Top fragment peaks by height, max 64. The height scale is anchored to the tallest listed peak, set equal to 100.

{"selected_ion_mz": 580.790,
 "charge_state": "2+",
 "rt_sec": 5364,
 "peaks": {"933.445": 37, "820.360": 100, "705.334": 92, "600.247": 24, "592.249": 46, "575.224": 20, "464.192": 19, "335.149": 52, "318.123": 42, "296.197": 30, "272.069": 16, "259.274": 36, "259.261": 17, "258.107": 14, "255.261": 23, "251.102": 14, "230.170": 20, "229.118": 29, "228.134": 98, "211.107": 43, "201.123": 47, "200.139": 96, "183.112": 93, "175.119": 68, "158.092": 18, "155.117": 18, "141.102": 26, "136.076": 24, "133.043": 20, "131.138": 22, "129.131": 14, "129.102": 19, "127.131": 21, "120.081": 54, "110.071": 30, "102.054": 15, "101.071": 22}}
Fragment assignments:
175.119 y1
335.149 y2
464.192 y3
592.249 y4
705.334 y5
820.360 y6
933.445 y7
228.134 b2
158.092 y1-NH3
318.123 y2-NH3
575.224 y4-NH3
211.107 b2-NH3
200.139 a2
201.123 ID-CO internal
229.118 ID internal
258.107 QE internal
101.071 imm Q
102.054 imm E
133.043 imm C(cam)
Best match: LNIDLQEC[Carbamidomethyl]R
Conf.: very strong, 99%
PTMs: carbamidomethylation on C8; Molecular formula: C47H81N15O17S; Monoisotopic mass: 1159.5656 Da; Intensity explained: 64%; Backbone bonds with an ion: 7 of 8; Organism: Mytilus galloprovincialis; Order not fixed by the main ion series: L1-N2

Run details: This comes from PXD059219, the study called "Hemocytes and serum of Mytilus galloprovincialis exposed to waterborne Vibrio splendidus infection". Sample origin: Mytilus galloprovincialis. Experimental condition: run type: fraction series; material: hemocytes; tmt mix: 5 control and 5 Vibrio splendidus infected pools; fraction: high pH fraction 1. Digestion enzyme: trypsin. MS/MS acquired on LTQ Orbitrap Elite.